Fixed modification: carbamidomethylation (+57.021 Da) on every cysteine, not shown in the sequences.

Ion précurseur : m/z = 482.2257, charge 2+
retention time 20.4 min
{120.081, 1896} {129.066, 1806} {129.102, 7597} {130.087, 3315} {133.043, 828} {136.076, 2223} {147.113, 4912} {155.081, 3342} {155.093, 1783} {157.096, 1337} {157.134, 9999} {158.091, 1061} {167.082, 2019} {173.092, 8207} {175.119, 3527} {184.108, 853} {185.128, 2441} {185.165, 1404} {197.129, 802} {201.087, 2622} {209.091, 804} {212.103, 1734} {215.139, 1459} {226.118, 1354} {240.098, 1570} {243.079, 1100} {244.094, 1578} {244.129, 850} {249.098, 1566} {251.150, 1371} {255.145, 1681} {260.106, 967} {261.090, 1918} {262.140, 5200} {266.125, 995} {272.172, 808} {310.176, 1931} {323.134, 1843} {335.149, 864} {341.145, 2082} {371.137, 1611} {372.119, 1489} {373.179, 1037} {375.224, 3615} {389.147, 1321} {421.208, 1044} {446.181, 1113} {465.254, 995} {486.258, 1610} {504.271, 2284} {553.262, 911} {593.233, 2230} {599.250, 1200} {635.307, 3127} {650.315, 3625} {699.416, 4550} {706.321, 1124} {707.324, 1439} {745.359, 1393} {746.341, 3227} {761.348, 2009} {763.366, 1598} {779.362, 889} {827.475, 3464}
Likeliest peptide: AEQMELDK
Confidence in the match: confident
Close rivals: none found
Modifications: none | Calculated monoisotopic mass: 962.4379 Da | Precursor mass error: -1.1 ppm | Explained intensity: 38% | Backbone bonds with an ion: 6 of 7 | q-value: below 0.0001 | Protein: Collagen alpha-5(VI) chain (Col6a5, A6H584)
Labelled peaks: 129.102 -> y(1)-H2O; 130.087 -> y(1)-NH3; 147.113 -> y(1); 173.092 -> a(2); 201.087 -> b(2); 244.129 -> y(2)-H2O; 262.140 -> y(2); 371.137 -> int. EQM-H2O; 373.179 -> y(6)-H2O++; 375.224 -> y(3); 389.147 -> int. EQM; 486.258 -> y(4)-H2O; 504.271 -> y(4); 635.307 -> y(5); 745.359 -> y(6)-H2O; 746.341 -> y(6)-NH3; 763.366 -> y(6)

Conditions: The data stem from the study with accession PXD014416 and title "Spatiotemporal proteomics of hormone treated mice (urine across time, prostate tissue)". The biological source of the sample is Mus musculus. Conditions of this sample: material: prostate; treatment: untreated; time: 8 weeks. Enzymatic digestion was performed using trypsin. These are HCD spectra acquired on Q Exactive.